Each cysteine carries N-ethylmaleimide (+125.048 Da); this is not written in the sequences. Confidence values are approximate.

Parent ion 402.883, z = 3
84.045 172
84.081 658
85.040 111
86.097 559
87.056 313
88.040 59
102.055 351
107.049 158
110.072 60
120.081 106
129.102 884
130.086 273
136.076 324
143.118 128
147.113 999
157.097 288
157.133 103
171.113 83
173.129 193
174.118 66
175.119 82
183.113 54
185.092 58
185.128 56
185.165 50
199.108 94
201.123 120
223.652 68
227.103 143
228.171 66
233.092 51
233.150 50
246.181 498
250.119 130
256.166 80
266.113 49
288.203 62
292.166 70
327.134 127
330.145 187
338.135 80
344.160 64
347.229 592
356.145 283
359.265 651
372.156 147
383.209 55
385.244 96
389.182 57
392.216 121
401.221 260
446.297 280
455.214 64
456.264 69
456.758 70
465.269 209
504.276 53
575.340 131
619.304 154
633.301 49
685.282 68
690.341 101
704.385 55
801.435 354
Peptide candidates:
1. NYKPEEVTVK (prob. 99%)
Modified residues: none | Formula: C54H87N13O18 | Monoisotopic mass: 1205.6292 Da | Matched intensity: 67% | Backbone bonds with an ion: 8 of 9 | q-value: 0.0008 | From protein: SHSP domain-containing protein (hsp-25, Q17849)
Annotated peaks: 84.05 -> immonium E-H2O, 84.08 -> immonium K-NH3, 87.06 -> a1, 102.06 -> immonium E, 129.10 -> y1-H2O, 130.09 -> y1-NH3, 136.08 -> immonium Y, 147.11 -> y1, 173.13 -> internal VT-CO, 174.12 -> y3²⁺, 183.11 -> internal VT-H2O, 199.11 -> internal PE-CO, 201.12 -> internal VT, 223.65 -> y4²⁺, 227.10 -> internal PE, 228.17 -> y2-H2O, 246.18 -> y2, 250.12 -> a2, 292.17 -> internal YK, 338.14 -> internal PEE-H2O, 347.23 -> y3, 356.15 -> internal PEE, 389.18 -> b3-NH3, 392.22 -> y7-H2O²⁺, 401.22 -> y7²⁺, 446.30 -> y4, 455.21 -> internal PEEV, 456.26 -> y8-H2O²⁺, 456.76 -> y8-NH3²⁺, 465.27 -> y8²⁺, 575.34 -> y5, 704.39 -> y6, 801.44 -> y7

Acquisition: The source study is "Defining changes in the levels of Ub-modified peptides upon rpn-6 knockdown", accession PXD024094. Sample from Caenorhabditis elegans. Study of how proteasome loss changes ubiquitinated peptides in young adult Caenorhabditis elegans. Day-5 adult worms were fed control vector RNAi or rpn-6 RNAi, and diGly-modified peptides were enriched and quantified label-free. The sample: material: whole worms; genotype: wild type; time: day 5 of adulthood; extract: diGly (K-ε-GG) peptide enrichment; treatment: vector RNAi (control). The proteins had been digested by trypsin. Spectra from Q Exactive HF, fragmentation method HCD.